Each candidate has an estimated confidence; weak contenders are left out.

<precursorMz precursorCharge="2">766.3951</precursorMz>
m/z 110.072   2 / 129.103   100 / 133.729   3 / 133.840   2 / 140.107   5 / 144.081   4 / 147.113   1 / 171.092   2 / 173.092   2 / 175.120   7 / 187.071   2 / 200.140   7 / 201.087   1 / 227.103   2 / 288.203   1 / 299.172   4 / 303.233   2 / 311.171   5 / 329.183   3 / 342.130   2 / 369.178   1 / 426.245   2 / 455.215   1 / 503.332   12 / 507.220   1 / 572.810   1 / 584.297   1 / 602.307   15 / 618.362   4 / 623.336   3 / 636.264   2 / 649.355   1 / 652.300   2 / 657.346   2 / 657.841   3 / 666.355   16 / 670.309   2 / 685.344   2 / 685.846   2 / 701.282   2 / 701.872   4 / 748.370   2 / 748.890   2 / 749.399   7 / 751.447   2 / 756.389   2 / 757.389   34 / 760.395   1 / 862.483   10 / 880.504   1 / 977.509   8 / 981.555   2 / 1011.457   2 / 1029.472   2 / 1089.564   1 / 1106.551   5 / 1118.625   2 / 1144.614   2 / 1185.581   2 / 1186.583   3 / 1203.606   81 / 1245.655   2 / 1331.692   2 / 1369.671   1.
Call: EAKPEDLMDSKLR 0.98
Modified residues: none; Mass error: +2.9 ppm; Share of listed intensity explained: 59%; Protein match: Vesicle-associated membrane protein-associated protein B/C (VAPB, O95292); Position in protein: 108-120; Order not fixed by the main ion series: S10-K11
Peak identities: 173.092 [a2], 175.120 [y1], 200.140 [internal AK], 201.087 [b2], 227.103 [internal PE], 288.203 [y2], 311.171 [b3-H2O], 329.183 [b3], 342.130 [internal PED], 455.215 [internal PEDL], 503.332 [y4], 602.307 [y10++], 618.362 [y5], 652.300 [b6-H2O], 657.346 [y11-H2O++], 657.841 [y11-NH3++], 666.355 [y11++], 670.309 [b6], 701.282 [internal PEDLMD], 701.872 [y12++], 749.399 [y6], 757.389 [precursor-H2O++], 862.483 [y7], 977.509 [y8], 1106.551 [y9], 1186.583 [y10-NH3], 1203.606 [y10], 1331.692 [y11]

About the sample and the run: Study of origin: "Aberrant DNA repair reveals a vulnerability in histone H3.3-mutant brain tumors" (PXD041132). The material is from Homo sapiens. enzyme=trypsin. Precursors were fragmented using HCD; instrument: Q Exactive HF.